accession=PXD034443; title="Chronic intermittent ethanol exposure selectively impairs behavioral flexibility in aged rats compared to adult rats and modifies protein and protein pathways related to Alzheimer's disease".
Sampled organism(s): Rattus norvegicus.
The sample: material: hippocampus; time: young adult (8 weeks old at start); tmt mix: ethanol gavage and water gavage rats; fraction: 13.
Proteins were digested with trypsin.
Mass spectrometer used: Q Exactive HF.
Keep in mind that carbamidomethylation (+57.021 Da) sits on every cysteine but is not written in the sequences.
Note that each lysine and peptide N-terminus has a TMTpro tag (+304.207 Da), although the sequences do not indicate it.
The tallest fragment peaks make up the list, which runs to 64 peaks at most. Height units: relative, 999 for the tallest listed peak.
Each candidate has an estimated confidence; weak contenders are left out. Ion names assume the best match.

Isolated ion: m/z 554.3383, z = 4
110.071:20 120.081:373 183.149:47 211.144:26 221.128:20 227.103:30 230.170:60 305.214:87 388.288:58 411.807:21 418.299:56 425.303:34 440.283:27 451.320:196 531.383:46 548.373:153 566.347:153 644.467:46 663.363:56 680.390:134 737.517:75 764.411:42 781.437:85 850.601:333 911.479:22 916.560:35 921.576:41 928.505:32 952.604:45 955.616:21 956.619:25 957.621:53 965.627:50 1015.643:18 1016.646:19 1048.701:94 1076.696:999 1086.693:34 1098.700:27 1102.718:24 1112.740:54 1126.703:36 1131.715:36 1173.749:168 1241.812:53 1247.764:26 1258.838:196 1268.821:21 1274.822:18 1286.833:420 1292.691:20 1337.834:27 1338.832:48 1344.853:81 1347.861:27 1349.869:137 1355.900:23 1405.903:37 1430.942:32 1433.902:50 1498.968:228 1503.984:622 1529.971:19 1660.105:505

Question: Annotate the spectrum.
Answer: {"451.32": "y1", "566.35": "y2", "680.39": "y3", "781.44": "y4", "928.51": "y5", "737.52": "b1", "850.60": "b2", "1076.70": "b4", "1173.75": "b5", "1286.83": "b6", "1433.90": "b7", "663.36": "y3-NH3", "764.41": "y4-NH3", "911.48": "y5-NH3", "1268.82": "b6-H2O", "1048.70": "a4", "1258.84": "a6", "1405.90": "a7", "183.15": "LP-CO internal", "211.14": "LP internal", "227.10": "PE internal", "120.08": "immonium F", "305.21": "intact tag"}

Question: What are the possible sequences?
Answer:
1. KLPEPLFTNDK: 99%

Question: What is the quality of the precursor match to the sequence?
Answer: The m/z should be 554.3383 in theory, so the error is 0.0 ppm.

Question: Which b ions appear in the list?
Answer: b1, b2, b4, b5, b6 and b7.